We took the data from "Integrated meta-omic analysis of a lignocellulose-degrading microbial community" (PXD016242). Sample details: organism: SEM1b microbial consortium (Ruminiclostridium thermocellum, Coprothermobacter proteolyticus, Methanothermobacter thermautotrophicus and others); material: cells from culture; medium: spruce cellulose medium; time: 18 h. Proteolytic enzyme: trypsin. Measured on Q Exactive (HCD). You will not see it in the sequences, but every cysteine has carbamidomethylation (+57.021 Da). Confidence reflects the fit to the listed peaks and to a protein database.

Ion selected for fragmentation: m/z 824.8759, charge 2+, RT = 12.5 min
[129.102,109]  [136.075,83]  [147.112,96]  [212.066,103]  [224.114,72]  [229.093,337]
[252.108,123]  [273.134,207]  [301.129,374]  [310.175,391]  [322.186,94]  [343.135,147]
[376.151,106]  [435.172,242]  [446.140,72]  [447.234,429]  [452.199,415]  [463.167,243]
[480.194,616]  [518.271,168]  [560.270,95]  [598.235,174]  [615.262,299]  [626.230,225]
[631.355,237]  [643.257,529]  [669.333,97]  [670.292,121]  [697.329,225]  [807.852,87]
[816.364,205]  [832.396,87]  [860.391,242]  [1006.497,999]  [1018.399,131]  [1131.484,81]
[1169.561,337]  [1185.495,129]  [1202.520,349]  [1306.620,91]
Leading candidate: NNNHYPYDLAHYK (99%)
Elemental formula: C75H101N21O22 | Precursor error: -3.5 ppm | Backbone bonds with an ion: 9 of 12 | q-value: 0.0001 | Protein match: DUF1911 domain-containing protein (Cthe_2826, A3DJ96) | Species: Acetivibrio thermocellus | Measured neutral mass: 1647.737 Da
Ions assigned: 129.10 (y1-H2O) | 136.08 (immonium Y) | 147.11 (y1) | 212.07 (b2-NH3) | 224.11 (NH-CO internal) | 229.09 (b2) | 252.11 (NH internal) | 273.13 (HY-CO internal) | 301.13 (HY internal) | 310.18 (y2) | 322.19 (LAH internal) | 343.14 (b3) | 376.15 (PYD internal) | 447.23 (y3) | 452.20 (a4) | 463.17 (b4-NH3) | 480.19 (b4) | 518.27 (y4) | 560.27 (PYDLA internal) | 615.26 (a5) | 626.23 (b5-NH3) | 631.36 (y5) | 643.26 (b5) | 670.29 (b11 2+) | 697.33 (PYDLAH internal) | 816.36 (p-NH3 2+) | 1006.50 (y8) | 1018.40 (b8) | 1131.48 (b9) | 1169.56 (y9) | 1185.50 (b10-NH3) | 1202.52 (b10) | 1306.62 (y10)